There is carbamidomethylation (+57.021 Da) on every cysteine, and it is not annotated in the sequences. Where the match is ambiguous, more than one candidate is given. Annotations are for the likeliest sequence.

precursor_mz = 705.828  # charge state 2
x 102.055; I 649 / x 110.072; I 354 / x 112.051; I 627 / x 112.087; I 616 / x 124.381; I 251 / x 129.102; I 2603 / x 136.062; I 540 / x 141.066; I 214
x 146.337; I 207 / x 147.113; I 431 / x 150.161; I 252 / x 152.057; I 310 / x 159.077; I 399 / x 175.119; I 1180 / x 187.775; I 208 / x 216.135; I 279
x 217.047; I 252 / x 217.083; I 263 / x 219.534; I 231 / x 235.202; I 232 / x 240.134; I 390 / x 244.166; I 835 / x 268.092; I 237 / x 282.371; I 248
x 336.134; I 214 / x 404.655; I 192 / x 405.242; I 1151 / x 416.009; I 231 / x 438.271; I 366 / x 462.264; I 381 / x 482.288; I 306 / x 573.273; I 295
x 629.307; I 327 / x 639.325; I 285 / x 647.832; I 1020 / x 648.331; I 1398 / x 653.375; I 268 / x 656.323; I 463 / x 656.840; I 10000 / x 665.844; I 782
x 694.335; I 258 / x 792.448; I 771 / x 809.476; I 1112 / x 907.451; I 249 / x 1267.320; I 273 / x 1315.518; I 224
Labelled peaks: -
Sequences that fit: unknown
Precursor neutral mass: 1409.641 Da

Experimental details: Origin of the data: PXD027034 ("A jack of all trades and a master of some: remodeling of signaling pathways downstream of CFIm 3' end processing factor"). This one is from Homo sapiens. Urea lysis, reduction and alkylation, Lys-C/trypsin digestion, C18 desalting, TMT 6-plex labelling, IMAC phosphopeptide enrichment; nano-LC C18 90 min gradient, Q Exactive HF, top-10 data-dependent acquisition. Recorded for this sample: material: cultured cells (cell line). Mass spectrometer used: Q Exactive HF.